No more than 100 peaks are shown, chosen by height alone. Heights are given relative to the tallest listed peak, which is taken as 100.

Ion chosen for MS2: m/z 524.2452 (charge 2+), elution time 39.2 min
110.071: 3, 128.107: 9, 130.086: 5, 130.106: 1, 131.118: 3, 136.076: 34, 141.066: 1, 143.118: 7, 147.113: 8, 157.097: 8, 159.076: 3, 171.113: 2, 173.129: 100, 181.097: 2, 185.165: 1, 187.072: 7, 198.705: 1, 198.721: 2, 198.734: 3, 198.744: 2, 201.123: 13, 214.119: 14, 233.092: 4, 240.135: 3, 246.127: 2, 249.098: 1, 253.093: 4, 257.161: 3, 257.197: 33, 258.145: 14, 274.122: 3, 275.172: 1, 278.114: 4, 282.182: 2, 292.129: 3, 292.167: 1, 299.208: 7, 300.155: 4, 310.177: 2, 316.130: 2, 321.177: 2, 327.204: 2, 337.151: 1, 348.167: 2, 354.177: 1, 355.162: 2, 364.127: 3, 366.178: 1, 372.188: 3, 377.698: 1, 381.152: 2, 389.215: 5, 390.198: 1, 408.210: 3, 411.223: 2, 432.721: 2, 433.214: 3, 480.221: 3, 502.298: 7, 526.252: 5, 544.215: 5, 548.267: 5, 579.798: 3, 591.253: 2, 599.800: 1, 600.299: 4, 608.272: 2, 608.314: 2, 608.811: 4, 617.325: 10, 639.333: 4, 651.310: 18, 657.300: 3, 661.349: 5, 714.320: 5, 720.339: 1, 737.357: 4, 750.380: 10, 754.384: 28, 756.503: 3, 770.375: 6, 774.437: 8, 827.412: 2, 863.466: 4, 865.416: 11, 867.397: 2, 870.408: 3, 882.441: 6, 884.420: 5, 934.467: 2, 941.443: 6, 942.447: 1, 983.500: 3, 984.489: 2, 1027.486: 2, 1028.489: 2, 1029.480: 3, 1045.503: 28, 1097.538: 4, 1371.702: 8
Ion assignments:
ion	m/z
y1	147.113
y2	310.177
y3	411.223
y4	526.252
y5	639.333
y6	770.375
y7	884.420
b2	278.114
y1-NH3	130.086
y2-H2O	292.167
y7-NH3	867.397
imm. Y	136.076
Putative IDs: {"YNMIDTYK": "90%"}
PTMs: none
Share of listed intensity explained: 13%
Backbone bonds with an ion: 7 of 7
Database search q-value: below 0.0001
Protein: Uncharacterized protein (FUT82_09005, A0A0B7GSV9)
Observed mass: 1046.476 Da
Likely interfering peptide: SIGVGLYQHDLNQK (3+), giving b2 201.123, b3 258.145, y2 275.172, y3 389.215, y4 502.298, y5 617.325, y6 754.384, y7 882.441, y8 1045.503, y12 1371.702

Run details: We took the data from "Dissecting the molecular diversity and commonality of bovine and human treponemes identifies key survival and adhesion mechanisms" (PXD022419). The sample: organism: Treponema phagedenis; material: cell pellet. enzyme=trypsin. Tandem mass spectra were obtained on Q Exactive.